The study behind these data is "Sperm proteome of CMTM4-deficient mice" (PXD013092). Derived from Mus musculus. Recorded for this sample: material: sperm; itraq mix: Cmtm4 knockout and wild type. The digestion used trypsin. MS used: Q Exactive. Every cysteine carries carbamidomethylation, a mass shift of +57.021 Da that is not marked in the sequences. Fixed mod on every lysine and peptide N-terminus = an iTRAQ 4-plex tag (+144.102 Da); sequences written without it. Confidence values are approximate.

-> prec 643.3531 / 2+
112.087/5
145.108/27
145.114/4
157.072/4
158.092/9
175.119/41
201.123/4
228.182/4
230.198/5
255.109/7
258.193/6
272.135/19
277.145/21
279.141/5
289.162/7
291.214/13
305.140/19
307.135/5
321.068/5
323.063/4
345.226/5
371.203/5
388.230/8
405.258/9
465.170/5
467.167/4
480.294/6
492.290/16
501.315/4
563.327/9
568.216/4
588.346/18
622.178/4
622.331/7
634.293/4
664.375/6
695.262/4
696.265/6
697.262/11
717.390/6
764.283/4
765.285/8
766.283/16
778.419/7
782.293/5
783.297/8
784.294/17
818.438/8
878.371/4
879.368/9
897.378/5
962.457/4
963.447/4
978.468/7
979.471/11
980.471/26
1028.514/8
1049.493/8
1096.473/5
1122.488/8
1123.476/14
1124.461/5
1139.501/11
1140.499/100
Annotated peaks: whole tag = 145.108, a1 = 230.198, b1 = 258.193, y1 = 291.214, b2 = 345.226, y2-NH3 = 388.230, y2 = 405.258, a3 = 480.294, y3 = 492.290, y4 = 563.327, b4 = 622.331, y5 = 664.375, y6 = 778.419, b8-NH3 = 978.468, y8 = 1028.514
Best candidate: LSYNTASNK
Confidence: near certain, 99%
Other possibilities: nothing close
Monoisotopic mass: 1284.6918 Da | Mass error: -0.1 ppm | Bond coverage: 8 of 8 | Organism: Mus musculus | Neutral mass: 1284.692 Da | Order taken from the database: none